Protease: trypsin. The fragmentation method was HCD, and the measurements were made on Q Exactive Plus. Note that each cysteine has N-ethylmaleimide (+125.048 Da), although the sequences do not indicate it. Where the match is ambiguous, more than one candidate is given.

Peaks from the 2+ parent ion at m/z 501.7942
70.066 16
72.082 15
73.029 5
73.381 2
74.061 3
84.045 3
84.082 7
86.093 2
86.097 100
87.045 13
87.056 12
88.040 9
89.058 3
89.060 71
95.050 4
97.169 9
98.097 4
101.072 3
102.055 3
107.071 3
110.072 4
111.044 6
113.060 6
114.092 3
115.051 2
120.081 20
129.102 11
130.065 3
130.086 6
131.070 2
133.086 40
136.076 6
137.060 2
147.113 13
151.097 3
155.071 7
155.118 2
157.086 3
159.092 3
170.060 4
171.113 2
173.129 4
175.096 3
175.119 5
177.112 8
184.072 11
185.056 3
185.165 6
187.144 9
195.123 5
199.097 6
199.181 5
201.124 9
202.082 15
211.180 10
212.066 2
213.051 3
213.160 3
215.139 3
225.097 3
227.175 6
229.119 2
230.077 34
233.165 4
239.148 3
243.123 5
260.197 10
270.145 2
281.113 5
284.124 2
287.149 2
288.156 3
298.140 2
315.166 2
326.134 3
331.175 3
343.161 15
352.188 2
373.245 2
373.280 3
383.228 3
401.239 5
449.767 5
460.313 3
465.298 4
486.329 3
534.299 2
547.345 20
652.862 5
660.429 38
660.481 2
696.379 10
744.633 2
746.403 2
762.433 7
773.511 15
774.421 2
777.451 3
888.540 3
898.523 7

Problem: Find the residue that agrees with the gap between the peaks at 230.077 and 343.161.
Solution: The observed gap, 113.084, agrees with the residue mass of leucine or isoleucine (L/I), 113.084.

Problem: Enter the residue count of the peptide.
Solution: A total of 9 residues.

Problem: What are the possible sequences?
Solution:
- NDILSSILK (0.99)

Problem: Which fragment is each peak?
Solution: 84.082 imm K-NH3, 86.097 imm L/I, 87.056 a1, 88.040 imm D, 129.102 y1-H2O, 130.086 y1-NH3, 147.113 y1, 202.082 a2, 212.066 b2-H2O, 213.051 b2-NH3, 230.077 b2, 260.197 y2, 270.145 int LSS-H2O, 288.156 int LSS, 315.166 a3, 326.134 b3-NH3, 343.161 b3, 373.280 y3, 401.239 int ILSS, 460.313 y4, 547.345 y5, 660.429 y6, 773.511 y7, 888.540 y8